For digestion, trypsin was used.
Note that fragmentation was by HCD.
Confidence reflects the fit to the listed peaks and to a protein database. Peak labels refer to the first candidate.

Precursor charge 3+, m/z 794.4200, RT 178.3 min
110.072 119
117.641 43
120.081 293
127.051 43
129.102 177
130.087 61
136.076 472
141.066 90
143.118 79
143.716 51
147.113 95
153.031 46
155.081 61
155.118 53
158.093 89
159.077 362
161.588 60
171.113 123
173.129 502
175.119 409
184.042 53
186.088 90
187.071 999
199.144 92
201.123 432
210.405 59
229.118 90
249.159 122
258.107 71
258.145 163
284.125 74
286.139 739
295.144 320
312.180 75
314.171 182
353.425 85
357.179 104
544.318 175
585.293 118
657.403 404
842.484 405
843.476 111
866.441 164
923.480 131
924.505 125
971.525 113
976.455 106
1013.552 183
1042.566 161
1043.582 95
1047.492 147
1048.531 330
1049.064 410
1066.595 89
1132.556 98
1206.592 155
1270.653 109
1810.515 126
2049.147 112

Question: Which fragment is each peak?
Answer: y1 at 175.119; y4 at 544.318; y5 at 657.403; y7 at 842.484; y8 at 971.525; y9 at 1042.566; b2 at 187.071; b3 at 286.139; b4 at 357.179; b6 at 585.293; y1-17 at 158.093; a2 at 159.077; a3 at 258.145; VA-28 internal at 143.118; VA internal at 171.113; GQ internal at 186.088; EV-28 internal at 201.123; EV internal at 229.118; AEG internal at 258.107

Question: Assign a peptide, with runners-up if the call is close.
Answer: GEVADLELQRVEAEGQLQQLR
ID confidence: 99%

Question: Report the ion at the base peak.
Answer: Ion: b2. m/z: 187.071. Corresponds to the first 2 residues (GE), charge 1+.